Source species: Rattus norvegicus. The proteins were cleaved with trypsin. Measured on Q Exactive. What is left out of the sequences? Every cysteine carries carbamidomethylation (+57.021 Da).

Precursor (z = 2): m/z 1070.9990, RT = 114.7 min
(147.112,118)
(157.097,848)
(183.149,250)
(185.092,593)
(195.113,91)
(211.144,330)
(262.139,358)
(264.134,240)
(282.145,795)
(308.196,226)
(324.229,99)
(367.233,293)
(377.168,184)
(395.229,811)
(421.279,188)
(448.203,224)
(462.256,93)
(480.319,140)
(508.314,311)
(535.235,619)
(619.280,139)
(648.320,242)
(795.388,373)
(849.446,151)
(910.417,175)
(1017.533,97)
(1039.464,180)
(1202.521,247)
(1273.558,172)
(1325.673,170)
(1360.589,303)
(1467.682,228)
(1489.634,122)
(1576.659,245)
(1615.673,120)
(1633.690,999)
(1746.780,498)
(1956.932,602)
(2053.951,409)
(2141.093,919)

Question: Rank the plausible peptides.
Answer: SPPLIGSESAYEDFLSADDK - high

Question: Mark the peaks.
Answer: 1633.69 = y15; 157.10 = a2; 395.23 = b4; 282.15 = b3; 535.24 = y5; 185.09 = b2; 1746.78 = y16; 2053.95 = y19; 795.39 = y7; 262.14 = y2; 211.14 = internal-PL; 508.31 = b5; 1360.59 = y12; 367.23 = a4; 183.15 = internal-PL-CO; 1202.52 = y10; 1576.66 = y14; 648.32 = y6; 264.13 = b3-H2O; 308.20 = internal-PPL; 448.20 = y4; 421.28 = internal-PPLI; 377.17 = y3; 1039.46 = y9; 910.42 = y8; 1273.56 = y11; 480.32 = a5; 1489.63 = y13; 1615.67 = y15-H2O; 147.11 = y1; 324.23 = internal-PLI; 195.11 = internal-PP